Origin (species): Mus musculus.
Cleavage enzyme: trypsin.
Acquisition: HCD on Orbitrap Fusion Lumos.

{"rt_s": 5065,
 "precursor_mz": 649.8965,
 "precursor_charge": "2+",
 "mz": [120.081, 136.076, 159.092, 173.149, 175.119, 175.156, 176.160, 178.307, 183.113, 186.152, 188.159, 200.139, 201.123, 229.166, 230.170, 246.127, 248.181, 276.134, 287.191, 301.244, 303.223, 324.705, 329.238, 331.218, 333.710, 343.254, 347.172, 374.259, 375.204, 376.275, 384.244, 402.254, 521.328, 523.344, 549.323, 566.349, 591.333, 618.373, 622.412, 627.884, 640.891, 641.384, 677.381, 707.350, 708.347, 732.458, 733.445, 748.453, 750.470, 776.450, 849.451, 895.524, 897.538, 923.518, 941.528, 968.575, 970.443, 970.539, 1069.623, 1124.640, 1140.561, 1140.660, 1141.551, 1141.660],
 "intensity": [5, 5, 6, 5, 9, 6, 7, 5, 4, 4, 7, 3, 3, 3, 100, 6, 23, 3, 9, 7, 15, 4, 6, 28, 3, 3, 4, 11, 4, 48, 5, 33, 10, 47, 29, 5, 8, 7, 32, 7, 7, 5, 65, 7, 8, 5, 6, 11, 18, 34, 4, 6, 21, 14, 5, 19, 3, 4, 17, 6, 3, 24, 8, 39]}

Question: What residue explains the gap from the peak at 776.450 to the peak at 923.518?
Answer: It works out to 147.068, which fits phenylalanine (F) (residue mass 147.068).

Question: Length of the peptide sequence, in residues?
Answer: 7 residues.

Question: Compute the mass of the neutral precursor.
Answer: Neutral mass = 2 × (m/z − 1.00728) = 1297.778 Da.

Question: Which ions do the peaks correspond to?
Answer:
376.275,y1 +K[TMT6plex]
523.344,y2 +F
622.412,y3 +V
750.470,y4 +Q
897.538,y5 +F
968.575,y6 +A
331.218,b1 +[TMT6plex]-T
402.254,b2 +A
549.323,b3 +F
677.381,b4 +Q
776.450,b5 +V
923.518,b6 +F
732.458,y4-H2O
733.445,y4-NH3
384.244,b2-H2O
303.223,a1
374.259,a2
521.328,a3
748.453,a5
895.524,a6
640.891,precursor-H2O²⁺
641.384,precursor-NH3²⁺
276.134,FQ internal
347.172,AFQ internal
375.204,FQV internal
120.081,F immonium
230.170,tag ion

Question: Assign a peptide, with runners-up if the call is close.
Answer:
#1 [TMT6plex]-TAFQVFK[TMT6plex], confident

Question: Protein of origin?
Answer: Chloride channel accessory 4B (Clca4b, Q3UW98), residues 393 to 399.

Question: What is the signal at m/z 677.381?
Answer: The peak at m/z 677.381 belongs to b4, i.e. the first 4 residues (TAFQ), charge 1+.